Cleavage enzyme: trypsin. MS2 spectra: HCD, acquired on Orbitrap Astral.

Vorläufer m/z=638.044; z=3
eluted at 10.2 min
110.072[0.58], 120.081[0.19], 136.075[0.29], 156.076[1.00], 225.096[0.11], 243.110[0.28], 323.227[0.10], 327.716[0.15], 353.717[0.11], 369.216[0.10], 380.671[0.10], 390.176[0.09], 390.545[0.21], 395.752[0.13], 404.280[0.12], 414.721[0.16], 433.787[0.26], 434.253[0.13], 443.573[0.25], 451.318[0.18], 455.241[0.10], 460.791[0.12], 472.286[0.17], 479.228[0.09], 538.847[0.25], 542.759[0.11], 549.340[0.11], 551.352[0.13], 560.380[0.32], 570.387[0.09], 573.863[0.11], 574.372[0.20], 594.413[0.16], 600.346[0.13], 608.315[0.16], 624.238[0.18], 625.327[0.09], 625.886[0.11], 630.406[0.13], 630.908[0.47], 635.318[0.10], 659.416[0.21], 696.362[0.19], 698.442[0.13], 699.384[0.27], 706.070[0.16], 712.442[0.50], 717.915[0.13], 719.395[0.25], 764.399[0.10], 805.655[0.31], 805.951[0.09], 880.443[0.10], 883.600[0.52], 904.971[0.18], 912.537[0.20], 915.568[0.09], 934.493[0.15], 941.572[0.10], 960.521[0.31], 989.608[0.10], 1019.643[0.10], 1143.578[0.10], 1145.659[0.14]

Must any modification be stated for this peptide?
Yes, a TMTpro tag on the N-terminus and a TMTpro tag on K2.

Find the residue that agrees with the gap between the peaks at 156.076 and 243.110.
Observed difference: 87.034. Matching residue: serine (S). Residue mass: 87.032.

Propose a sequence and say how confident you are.
  (+304.21)-EK(+304.21)PLALYVFSH (99%)

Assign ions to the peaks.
{"y1": 156.076, "immonium H": 110.072, "b7++": 712.442, "b6++": 630.908, "immonium Y": 136.075, "y2": 243.110, "b2++": 433.787, "b4++": 538.847, "b5++": 574.372, "immonium F": 120.081, "b1": 434.253, "y2-H2O": 225.096, "y3": 390.176}

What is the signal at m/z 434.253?
That peak, m/z 434.253, is b1: the first residue (E), charge 1+.

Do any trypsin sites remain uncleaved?
There are none.

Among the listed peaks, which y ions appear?
y1, y2 and y3.

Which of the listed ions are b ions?
b1, b2, b4, b5, b6 and b7.